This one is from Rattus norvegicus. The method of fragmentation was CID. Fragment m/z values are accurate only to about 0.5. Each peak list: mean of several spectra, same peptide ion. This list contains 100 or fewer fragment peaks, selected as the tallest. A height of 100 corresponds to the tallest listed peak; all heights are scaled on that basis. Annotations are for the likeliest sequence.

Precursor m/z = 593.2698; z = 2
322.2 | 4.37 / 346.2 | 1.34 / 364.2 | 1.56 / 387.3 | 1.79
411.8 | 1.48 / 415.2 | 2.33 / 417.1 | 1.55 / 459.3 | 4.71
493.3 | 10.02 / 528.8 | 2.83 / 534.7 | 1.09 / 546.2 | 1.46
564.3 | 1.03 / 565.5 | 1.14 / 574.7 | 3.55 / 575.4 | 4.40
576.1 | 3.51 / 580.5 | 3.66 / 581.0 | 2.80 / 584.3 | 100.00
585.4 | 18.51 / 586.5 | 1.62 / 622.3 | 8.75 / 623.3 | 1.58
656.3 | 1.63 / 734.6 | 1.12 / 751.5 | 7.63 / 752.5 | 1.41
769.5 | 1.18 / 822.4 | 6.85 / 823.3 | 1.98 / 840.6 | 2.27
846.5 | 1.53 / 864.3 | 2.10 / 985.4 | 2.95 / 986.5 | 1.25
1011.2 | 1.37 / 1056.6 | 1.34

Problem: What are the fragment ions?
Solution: 322.2 y2 +FR, 459.3 y3 +H, 622.3 y4 +Y, 751.5 y5 +E, 822.4 y6 +A, 985.4 y7 +Y, 493.3 y7^2+, 528.8 y8^2+ +A, 864.3 b7, 584.3 precursor-H2O^2+, 623.3 y4 isotope, 752.5 y5 isotope, 823.3 y6 isotope, 986.5 y7 isotope

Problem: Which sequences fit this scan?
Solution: EAYAEYHFR
Assignment confidence: 99%

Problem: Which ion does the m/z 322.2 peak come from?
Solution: The signal at m/z 322.2 is annotated y2: the last 2 residues (FR), charge 1+.